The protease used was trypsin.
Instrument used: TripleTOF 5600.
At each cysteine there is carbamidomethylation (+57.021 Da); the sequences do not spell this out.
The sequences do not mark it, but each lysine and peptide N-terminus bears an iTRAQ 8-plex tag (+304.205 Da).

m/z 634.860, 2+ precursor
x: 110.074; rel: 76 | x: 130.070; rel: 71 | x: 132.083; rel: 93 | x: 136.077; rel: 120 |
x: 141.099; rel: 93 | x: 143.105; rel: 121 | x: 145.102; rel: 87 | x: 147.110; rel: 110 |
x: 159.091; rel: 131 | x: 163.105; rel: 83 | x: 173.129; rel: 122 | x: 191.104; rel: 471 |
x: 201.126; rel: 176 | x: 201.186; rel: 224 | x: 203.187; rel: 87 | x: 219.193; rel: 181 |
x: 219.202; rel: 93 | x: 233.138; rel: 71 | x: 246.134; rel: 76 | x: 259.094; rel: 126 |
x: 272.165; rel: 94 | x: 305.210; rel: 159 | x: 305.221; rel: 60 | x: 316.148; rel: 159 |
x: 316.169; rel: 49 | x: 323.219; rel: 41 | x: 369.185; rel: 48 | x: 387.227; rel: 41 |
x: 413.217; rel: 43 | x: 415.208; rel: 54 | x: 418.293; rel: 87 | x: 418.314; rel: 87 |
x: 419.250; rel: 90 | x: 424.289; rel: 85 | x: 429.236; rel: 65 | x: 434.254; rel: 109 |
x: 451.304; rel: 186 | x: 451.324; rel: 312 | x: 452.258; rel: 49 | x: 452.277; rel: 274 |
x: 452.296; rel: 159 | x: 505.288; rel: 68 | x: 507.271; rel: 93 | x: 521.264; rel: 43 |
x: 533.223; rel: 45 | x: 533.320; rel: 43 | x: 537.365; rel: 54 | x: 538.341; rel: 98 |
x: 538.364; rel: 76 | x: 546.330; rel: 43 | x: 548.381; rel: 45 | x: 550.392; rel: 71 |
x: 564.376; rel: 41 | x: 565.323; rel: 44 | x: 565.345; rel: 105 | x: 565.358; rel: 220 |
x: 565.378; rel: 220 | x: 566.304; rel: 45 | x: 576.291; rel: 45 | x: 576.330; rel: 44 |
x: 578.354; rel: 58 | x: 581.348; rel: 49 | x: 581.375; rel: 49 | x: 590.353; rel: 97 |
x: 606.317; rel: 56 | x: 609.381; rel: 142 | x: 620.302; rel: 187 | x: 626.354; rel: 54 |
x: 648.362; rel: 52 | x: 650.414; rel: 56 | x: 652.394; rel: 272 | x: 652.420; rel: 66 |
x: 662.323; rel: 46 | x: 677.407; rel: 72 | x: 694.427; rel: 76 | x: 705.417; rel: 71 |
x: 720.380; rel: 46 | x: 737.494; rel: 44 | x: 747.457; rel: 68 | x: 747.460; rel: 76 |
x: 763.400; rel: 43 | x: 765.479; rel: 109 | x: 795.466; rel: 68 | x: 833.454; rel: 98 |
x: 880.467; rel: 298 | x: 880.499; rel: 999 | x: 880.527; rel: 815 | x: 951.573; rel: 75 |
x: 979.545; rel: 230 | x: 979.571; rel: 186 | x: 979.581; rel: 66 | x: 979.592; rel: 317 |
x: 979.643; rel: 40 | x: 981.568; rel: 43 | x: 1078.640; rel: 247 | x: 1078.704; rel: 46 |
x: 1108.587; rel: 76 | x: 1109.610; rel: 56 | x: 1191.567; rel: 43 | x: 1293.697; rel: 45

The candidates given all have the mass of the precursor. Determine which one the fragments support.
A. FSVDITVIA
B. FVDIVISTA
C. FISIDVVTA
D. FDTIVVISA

FISIDVVTA (C).

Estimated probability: 99%
Fragment ions:
y2 191.104
y3-H2O 272.165
intact tag 305.210
int. SID 316.148
a1 424.289
b1 452.277
a2 537.365
b2 565.358
parent-NH3 2+ 626.354
b3 652.394
b4-H2O 747.460
b4 765.479
b5 880.499
a6 951.573
b6 979.581
b7 1078.640